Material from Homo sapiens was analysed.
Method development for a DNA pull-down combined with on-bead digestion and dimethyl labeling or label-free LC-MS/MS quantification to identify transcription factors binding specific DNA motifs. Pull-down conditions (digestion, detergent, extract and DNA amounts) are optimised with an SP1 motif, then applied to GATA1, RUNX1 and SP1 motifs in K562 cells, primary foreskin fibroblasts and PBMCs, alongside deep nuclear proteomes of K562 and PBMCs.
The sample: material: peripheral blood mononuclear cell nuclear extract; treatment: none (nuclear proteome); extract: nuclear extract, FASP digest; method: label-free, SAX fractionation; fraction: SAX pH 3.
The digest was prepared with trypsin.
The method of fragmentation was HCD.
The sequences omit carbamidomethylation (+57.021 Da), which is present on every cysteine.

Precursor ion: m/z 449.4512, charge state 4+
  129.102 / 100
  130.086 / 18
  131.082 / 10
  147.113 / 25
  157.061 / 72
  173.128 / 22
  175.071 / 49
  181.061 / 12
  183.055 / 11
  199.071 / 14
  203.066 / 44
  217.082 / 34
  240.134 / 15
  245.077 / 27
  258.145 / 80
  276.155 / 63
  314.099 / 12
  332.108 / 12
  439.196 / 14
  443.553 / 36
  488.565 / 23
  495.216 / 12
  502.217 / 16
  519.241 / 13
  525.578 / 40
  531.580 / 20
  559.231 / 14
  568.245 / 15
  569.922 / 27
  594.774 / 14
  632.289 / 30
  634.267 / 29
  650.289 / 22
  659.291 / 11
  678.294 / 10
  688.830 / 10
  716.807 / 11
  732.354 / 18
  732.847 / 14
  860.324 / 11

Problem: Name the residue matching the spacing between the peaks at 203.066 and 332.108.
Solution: The distance between the peaks is 129.042, which fits the residue mass of glutamate (E), 129.043.

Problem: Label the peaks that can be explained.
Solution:
y_1 147.113
y_2 276.155
y_4 519.241
y_5 634.267
y_7 2+ 439.196
y_9 2+ 568.245
y_10 2+ 632.289
y_11 2+ 688.830
y_12 3+ 488.565
y_13 3+ 531.580
y_14 3+ 569.922
b_2 203.066
b_3 332.108
y_1-H2O 129.102
y_1-NH3 130.086
y_2-H2O 258.145
y_4-NH3 502.217
y_9-H2O 2+ 559.231
b_3-H2O 314.099
a_2 175.071
internal-ES-H2O 199.071
internal-ES 217.082
internal-DE 245.077

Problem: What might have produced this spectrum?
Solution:
- SDESIKEEDKDQDEK, near certain, 99%

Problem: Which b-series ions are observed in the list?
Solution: b2 and b3.